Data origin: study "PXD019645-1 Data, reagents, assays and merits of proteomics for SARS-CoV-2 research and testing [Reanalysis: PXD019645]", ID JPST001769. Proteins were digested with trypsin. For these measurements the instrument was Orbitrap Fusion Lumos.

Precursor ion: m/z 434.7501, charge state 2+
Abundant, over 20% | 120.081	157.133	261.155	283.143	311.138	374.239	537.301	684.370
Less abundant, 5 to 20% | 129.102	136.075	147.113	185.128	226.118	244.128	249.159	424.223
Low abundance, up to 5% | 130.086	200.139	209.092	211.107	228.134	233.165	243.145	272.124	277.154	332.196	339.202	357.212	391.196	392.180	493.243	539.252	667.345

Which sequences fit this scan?
AIFYINK (confidence 0.99)

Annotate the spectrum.
157.13 a2; 261.16 y2; 684.37 y5; 311.14 int(FY); 283.14 int(FY-CO); 374.24 y3; 120.08 immonium F; 537.30 y4; 185.13 b2; 129.10 y1-H2O; 244.13 y2-NH3; 136.08 immonium Y; 147.11 y1; 249.16 int(YI-CO); 424.22 int(IFY); 243.15 y2-H2O; 228.13 int(IN); 357.21 y3-NH3; 277.15 int(YI); 391.20 int(YIN); 667.35 y5-NH3; 130.09 y1-NH3; 332.20 b3; 200.14 int(IN-CO)

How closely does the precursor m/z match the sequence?
Since the calculated m/z is 434.7500, the error works out to +0.2 ppm.

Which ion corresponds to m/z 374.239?
Assignment for m/z 374.239: y3, i.e. the last 3 residues (INK), charge 1+.